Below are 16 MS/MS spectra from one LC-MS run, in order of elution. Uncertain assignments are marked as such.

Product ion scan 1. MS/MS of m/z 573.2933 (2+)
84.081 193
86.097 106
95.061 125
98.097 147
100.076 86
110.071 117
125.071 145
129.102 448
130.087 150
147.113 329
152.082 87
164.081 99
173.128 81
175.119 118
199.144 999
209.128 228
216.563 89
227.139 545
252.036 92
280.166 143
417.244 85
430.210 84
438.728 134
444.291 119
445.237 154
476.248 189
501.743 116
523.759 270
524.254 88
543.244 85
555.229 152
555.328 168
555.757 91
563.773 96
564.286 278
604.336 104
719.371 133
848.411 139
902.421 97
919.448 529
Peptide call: no reliable match
Measured neutral mass: 1144.572 Da

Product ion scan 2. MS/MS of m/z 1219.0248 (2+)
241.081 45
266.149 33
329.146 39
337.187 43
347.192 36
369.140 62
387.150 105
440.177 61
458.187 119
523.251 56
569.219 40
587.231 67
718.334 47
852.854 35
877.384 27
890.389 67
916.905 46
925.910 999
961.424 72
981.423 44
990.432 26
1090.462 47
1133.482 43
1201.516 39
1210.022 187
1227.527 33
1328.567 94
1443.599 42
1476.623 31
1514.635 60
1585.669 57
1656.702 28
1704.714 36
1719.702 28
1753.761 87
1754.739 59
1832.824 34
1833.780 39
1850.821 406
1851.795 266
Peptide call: [+42.0106]-SEQAEPPAAADTHEAGDQNEAEK (80%)
Measured neutral mass: 2436.035 Da
Identified fragments: 241.08 -> b2-H2O | 266.15 -> int(PPA) | 329.15 -> int(EQA) | 337.19 -> int(PPAA) | 347.19 -> y3 | 369.14 -> b3-H2O | 387.15 -> b3 | 440.18 -> b4-H2O | 458.19 -> b4 | 523.25 -> int(PPAAAD) | 569.22 -> b5-H2O | 587.23 -> b5 | 718.33 -> y6 | 877.38 -> y17^2 | 890.39 -> y8 | 916.91 -> y18-H2O^2 | 925.91 -> y18^2 | 961.42 -> y9 | 990.43 -> y19^2 | 1090.46 -> y10 | 1210.02 -> parent-H2O^2 | 1227.53 -> y11 | 1328.57 -> y12 | 1443.60 -> y13 | 1476.62 -> b14 | 1514.64 -> y14 | 1585.67 -> y15 | 1656.70 -> y16 | 1719.70 -> b17 | 1753.76 -> y17 | 1833.78 -> y18-NH3 | 1850.82 -> y18

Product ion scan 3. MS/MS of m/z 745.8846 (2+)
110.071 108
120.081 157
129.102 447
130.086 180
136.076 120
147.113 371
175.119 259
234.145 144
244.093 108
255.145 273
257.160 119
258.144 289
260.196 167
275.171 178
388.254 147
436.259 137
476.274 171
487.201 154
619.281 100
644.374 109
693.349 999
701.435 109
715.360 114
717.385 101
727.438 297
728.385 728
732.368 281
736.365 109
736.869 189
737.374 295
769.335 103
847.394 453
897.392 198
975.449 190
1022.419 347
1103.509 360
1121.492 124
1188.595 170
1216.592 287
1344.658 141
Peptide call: [+42.0106]-RQEYLDQQLQK (55%)
Measured neutral mass: 1489.755 Da
Identified fragments: 129.10 -> y1-H2O | 130.09 -> y1-NH3 | 136.08 -> imm. Y | 147.11 -> y1 | 257.16 -> y2-H2O | 258.14 -> y2-NH3 | 275.17 -> y2 | 388.25 -> y3 | 619.28 -> b4 | 644.37 -> y5 | 732.37 -> b5 | 736.87 -> parent-H2O^2 | 737.37 -> parent-NH3^2 | 847.39 -> b6 | 975.45 -> b7 | 1103.51 -> b8 | 1188.60 -> a9 | 1216.59 -> b9 | 1344.66 -> b10

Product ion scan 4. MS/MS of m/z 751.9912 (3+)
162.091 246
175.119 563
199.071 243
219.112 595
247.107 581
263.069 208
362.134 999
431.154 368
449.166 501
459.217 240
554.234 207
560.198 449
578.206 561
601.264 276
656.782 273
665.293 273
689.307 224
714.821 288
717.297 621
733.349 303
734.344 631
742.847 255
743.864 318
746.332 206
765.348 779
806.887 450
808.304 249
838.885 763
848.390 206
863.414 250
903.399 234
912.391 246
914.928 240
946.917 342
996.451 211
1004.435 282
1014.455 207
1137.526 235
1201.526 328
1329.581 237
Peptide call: [+26.0157]-YGDSEFTVQSTTGHC[+57.0215]VHM[+15.9949]R (85%)
Mods: an acetaldehyde adduct on the N-terminus, carbamidomethylation on C15 and oxidation on M18; Matched intensity: 76%; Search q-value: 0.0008; Protein match: Heterogeneous nuclear ribonucleoprotein F (Hnrnpf, Q9Z2X1); Measured neutral mass: 2252.952 Da
Identified fragments: 162.09 -> a1 | 175.12 -> y1 | 219.11 -> a2 | 247.11 -> b2 | 362.13 -> b3 | 431.15 -> b4-H2O | 449.17 -> b4 | 459.22 -> y3 | 560.20 -> b5-H2O | 578.21 -> b5 | 601.26 -> y10^2 | 656.78 -> y11-NH3^2 | 665.29 -> y11^2 | 714.82 -> y12^2 | 733.35 -> y13-CH4SO^2 | 765.35 -> y13^2 | 806.89 -> y14-CH4SO^2 | 808.30 -> b7-H2O | 838.89 -> y14^2 | 848.39 -> y7-CH4SO | 903.40 -> y15^2 | 912.39 -> y7 | 914.93 -> y16-CH4SO^2 | 946.92 -> y16^2 | 1004.44 -> y17^2 | 1137.53 -> y10-CH4SO | 1201.53 -> y10 | 1329.58 -> y11

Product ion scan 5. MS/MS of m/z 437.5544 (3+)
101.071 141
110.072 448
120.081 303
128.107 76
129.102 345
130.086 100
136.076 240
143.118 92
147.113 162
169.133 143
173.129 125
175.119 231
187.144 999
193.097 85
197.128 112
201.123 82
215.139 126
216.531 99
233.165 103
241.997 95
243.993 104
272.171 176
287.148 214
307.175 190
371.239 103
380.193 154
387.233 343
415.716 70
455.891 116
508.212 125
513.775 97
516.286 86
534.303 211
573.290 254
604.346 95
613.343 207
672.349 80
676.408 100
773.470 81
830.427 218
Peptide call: [+42.0106]-HLSPDGQYVPR (85%)
Mods: acetylation on the N-terminus; Matched intensity: 24%; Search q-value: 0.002; Protein match: Anterior gradient protein 2 homolog (Agr2, O88312); Measured neutral mass: 1309.641 Da
Identified fragments: 101.07 -> imm. Q | 110.07 -> imm. H | 136.08 -> imm. Y | 175.12 -> y1 | 272.17 -> y2 | 371.24 -> y3 | 380.19 -> b3 | 534.30 -> y4

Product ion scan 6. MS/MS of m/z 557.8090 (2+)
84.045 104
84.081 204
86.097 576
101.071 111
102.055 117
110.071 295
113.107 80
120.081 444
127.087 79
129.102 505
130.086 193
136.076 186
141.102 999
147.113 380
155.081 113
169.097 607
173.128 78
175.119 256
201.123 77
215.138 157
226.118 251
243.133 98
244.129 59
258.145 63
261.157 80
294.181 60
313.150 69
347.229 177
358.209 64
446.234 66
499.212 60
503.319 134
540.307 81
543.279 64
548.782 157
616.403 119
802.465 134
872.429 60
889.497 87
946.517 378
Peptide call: [+26.0157]-AAGSGELGVTVK (85%)
Mods: an acetaldehyde adduct on the N-terminus; Matched intensity: 71%; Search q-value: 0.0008; Protein match: Filamin-B (Flnb, Q80X90); Measured neutral mass: 1113.603 Da
Identified fragments: 84.05 -> imm. E-H2O | 84.08 -> imm. K-NH3 | 86.10 -> imm. L/I | 102.06 -> imm. E | 129.10 -> y1-H2O | 130.09 -> y1-NH3 | 141.10 -> a2 | 147.11 -> y1 | 169.10 -> b2 | 173.13 -> int(VT-CO) | 201.12 -> int(VT) | 215.14 -> int(EL-CO) | 226.12 -> b3 | 243.13 -> int(EL) | 258.15 -> int(GVT) | 313.15 -> b4 | 347.23 -> y3 | 499.21 -> b6 | 503.32 -> y5 | 616.40 -> y6 | 802.47 -> y8 | 889.50 -> y9 | 946.52 -> y10

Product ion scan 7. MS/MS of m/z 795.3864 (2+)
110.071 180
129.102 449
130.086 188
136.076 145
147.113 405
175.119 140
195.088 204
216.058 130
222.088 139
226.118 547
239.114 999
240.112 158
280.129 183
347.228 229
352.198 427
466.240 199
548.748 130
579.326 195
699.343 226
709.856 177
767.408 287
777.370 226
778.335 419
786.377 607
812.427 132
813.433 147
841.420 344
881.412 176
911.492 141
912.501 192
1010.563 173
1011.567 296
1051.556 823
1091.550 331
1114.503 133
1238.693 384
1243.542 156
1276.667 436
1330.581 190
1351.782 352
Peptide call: no confident match
Measured neutral mass: 1588.758 Da

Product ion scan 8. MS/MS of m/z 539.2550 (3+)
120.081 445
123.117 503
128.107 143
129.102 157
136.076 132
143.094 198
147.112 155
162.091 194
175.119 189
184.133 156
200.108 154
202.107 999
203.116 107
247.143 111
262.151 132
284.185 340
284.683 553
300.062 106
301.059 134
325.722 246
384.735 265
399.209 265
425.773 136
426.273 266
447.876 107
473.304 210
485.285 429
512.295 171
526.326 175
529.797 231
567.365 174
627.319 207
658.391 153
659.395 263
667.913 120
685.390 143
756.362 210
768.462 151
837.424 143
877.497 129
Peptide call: [+26.0157]-TFHFDSVEDIHSR (70%)
Measured neutral mass: 1614.743 Da
Identified fragments: 120.08 -> imm. F | 175.12 -> y1 | 200.11 -> y3^2 | 247.14 -> a2 | 262.15 -> y2 | 399.21 -> y3 | 447.88 -> y11^3 | 512.30 -> y4 | 627.32 -> y5 | 756.36 -> y6 | 837.42 -> y7-H2O

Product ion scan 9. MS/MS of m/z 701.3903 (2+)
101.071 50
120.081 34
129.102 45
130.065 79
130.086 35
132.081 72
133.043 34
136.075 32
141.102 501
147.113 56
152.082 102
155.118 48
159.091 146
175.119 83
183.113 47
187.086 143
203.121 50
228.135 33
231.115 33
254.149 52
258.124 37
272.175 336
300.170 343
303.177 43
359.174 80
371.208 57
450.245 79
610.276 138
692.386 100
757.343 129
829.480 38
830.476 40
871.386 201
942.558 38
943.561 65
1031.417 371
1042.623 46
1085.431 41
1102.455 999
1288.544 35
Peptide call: none found
Measured neutral mass: 1400.766 Da

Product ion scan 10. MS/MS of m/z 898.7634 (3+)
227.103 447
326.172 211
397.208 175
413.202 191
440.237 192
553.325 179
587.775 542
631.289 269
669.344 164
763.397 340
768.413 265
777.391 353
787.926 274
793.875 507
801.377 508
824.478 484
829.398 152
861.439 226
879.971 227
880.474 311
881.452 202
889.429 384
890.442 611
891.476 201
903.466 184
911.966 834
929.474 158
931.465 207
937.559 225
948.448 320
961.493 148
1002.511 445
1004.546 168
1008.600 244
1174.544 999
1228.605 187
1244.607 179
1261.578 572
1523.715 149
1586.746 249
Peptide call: AVSGGYSC[+47.9847]VTM[+15.9949]GGDHSLAIGTIIGHAR (35%)
Measured neutral mass: 2693.268 Da
Identified fragments: 440.24 -> y4 | 553.33 -> y5 | 787.93 -> y16^2 | 824.48 -> y8 | 861.44 -> y17^2 | 879.97 -> y18-CH4SO^2 | 880.47 -> y18-CH4SO^2 M+1 | 903.47 -> y18-NH3^2 | 911.97 -> y18^2 | 937.56 -> y9 | 961.49 -> y19^2 | 1008.60 -> y10

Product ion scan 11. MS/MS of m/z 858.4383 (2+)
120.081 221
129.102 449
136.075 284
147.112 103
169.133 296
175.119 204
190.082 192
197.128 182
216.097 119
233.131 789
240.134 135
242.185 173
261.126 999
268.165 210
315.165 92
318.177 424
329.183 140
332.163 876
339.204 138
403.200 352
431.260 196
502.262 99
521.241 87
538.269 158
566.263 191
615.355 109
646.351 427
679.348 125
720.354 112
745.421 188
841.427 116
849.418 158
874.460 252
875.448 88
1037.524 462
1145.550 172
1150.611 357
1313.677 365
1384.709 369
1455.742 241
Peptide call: M[+15.9949]LAAYLYEVSQLK[+57.0215]N (65%)
Measured neutral mass: 1714.862 Da
Identified fragments: 136.08 -> imm. Y | 197.13 -> b2-CH4SO | 216.10 -> int(SQ) | 233.13 -> a2 | 261.13 -> b2 | 268.17 -> b3-CH4SO | 315.17 -> int(VSQ) | 318.18 -> y2 | 329.18 -> int(SQL) | 332.16 -> b3 | 339.20 -> b4-CH4SO | 403.20 -> b4 | 431.26 -> y3 | 502.26 -> b5-CH4SO | 538.27 -> a5 | 566.26 -> b5 | 646.35 -> y5 | 679.35 -> b6 | 745.42 -> y6 | 874.46 -> y7 | 1037.52 -> y8 | 1150.61 -> y9 | 1313.68 -> y10 | 1384.71 -> y11 | 1455.74 -> y12

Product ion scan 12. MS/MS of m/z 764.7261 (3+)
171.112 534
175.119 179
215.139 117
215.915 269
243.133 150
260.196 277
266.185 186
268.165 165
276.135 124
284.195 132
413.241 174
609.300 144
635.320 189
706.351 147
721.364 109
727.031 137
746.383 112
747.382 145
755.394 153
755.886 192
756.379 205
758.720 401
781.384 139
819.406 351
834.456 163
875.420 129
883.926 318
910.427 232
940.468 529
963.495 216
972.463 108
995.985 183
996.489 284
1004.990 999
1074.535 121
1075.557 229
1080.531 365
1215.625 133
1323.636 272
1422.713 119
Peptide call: [+42.0106]-LKELESQVSC[+57.0215]LEKETSELK (80%) / LK[+42.0106]ELESQVSC[+57.0215]LEKETSELK (5%)
Protein match: Ribosome-binding protein 1 (Rrbp1, Q99PL5); Measured neutral mass: 2291.156 Da
Identified fragments (top candidate): 215.14 -> int(EL-CO) | 243.13 -> int(EL) | 260.20 -> y2 | 266.19 -> b2-H2O | 284.20 -> b2 | 413.24 -> b3 | 758.72 -> parent-H2O^3 | 819.41 -> y14^2 | 834.46 -> y7 | 875.42 -> y15-NH3^2 | 883.93 -> y15^2 | 940.47 -> y16^2 | 963.50 -> y8 | 995.99 -> y17-H2O^2 | 996.49 -> y17-H2O^2 M+1 | 1004.99 -> y17^2 | 1323.64 -> y11 | 1422.71 -> y12

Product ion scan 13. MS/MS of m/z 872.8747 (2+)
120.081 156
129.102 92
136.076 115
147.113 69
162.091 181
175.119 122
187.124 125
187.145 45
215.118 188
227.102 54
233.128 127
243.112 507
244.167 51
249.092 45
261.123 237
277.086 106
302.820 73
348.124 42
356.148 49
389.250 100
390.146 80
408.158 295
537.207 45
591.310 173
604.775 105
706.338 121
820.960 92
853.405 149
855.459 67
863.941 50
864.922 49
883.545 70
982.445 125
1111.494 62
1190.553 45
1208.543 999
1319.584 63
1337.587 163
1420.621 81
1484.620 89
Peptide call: [+42.0106]-FAM[+15.9949]EPEEFDSDTLR (80%)
Measured neutral mass: 1743.735 Da
Identified fragments: 120.08 -> imm. F | 162.09 -> a1 | 175.12 -> y1 | 227.10 -> int(EP) | 233.13 -> a2 | 243.11 -> b2-H2O | 249.09 -> int(M[+15.9949]E-CO) | 261.12 -> b2 | 277.09 -> int(M[+15.9949]E) | 348.12 -> int(AM[+15.9949]E) | 356.15 -> int(EPE) | 389.25 -> y3 | 390.15 -> b3-H2O | 408.16 -> b3 | 591.31 -> y5 | 604.78 -> y10^2 | 706.34 -> y6 | 853.41 -> y7 | 982.45 -> y8 | 1111.49 -> y9 | 1208.54 -> y10 | 1319.58 -> y11-H2O | 1337.59 -> y11 | 1420.62 -> y12-CH4SO | 1484.62 -> y12

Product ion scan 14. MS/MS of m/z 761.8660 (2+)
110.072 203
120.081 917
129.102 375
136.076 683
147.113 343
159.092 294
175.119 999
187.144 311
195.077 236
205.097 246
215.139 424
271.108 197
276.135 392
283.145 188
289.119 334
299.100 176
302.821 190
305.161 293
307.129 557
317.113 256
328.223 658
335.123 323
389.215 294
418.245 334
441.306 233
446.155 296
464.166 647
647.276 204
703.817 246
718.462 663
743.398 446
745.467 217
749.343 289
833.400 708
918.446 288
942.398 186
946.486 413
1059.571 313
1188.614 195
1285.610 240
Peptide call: [+42.0106]-EYELLSDELNQK (65%)
Measured neutral mass: 1521.717 Da
Identified fragments: 129.10 -> y1-H2O | 136.08 -> imm. Y | 147.11 -> y1 | 307.13 -> a2 | 317.11 -> b2-H2O | 335.12 -> b2 | 389.22 -> y3 | 446.16 -> b3-H2O | 464.17 -> b3 | 833.40 -> y7 | 946.49 -> y8 | 1059.57 -> y9 | 1188.61 -> y10

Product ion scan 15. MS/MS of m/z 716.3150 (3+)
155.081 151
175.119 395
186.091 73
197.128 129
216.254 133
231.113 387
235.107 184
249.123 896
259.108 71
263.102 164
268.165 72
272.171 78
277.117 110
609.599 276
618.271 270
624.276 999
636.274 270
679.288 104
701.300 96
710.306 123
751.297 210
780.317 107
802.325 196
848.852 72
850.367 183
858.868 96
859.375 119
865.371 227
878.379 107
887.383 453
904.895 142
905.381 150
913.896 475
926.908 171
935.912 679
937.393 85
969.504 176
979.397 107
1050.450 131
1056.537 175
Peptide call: EFPGLSDVTIAEVDC[+57.0215]TAER with a calcium ion in place of two protons (+37.947 Da) (unlocalised) (90%)
Protein match: Thioredoxin domain-containing protein 5 (Txndc5, Q91W90); Measured neutral mass: 2145.923 Da
Identified fragments: 155.08 -> int(PG) | 175.12 -> y1 | 249.12 -> a2 | 259.11 -> b2-H2O | 268.17 -> int(PGL) | 277.12 -> b2 | 618.27 -> y5-H2O | 624.28 -> y11-NH3^2 | 636.27 -> y5 | 710.31 -> parent-H2O^3 | 751.30 -> y6 | 802.33 -> y14^2 | 850.37 -> y7 | 858.87 -> y15^2 | 859.38 -> y15^2 M+1 | 878.38 -> y16-H2O^2 | 887.38 -> y16^2 | 926.91 -> y17-H2O^2 | 935.91 -> y17^2 | 979.40 -> y8 | 1050.45 -> y9

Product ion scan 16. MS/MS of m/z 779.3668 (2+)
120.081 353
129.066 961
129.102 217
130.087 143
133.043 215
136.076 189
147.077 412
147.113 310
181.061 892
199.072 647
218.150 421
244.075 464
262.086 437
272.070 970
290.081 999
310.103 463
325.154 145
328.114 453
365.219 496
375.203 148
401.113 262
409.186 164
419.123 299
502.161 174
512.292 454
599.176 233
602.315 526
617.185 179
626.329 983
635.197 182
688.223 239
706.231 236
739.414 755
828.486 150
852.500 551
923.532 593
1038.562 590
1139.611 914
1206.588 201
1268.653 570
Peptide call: [+42.0106]-SC[+57.0215]ETDALINFFAK (85%)
Mods: acetylation on the N-terminus and carbamidomethylation on C2; Matched intensity: 67%; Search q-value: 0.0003; Protein match: SEC24 homolog D, COPII coat complex component (Sec24d, Q6NXL1); Measured neutral mass: 1556.719 Da
Identified fragments: 120.08 -> imm. F | 129.10 -> y1-H2O | 130.09 -> y1-NH3 | 133.04 -> imm. C(cam) | 147.11 -> y1 | 218.15 -> y2 | 262.09 -> a2 | 272.07 -> b2-H2O | 290.08 -> b2 | 365.22 -> y3 | 375.20 -> int(INF) | 401.11 -> b3-H2O | 409.19 -> int(NFF) | 419.12 -> b3 | 502.16 -> b4-H2O | 512.29 -> y4 | 617.19 -> b5-H2O | 626.33 -> y5 | 635.20 -> b5 | 688.22 -> b6-H2O | 706.23 -> b6 | 739.41 -> y6 | 852.50 -> y7 | 923.53 -> y8 | 1038.56 -> y9 | 1139.61 -> y10 | 1268.65 -> y11

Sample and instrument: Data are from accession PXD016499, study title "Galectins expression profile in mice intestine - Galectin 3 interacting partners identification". Biological source: Mus musculus. Conditions of this sample: strain: C57BL/6; material: jejunum enterocytes. Proteins were subjected to digestion with trypsin. The fragments were produced by HCD.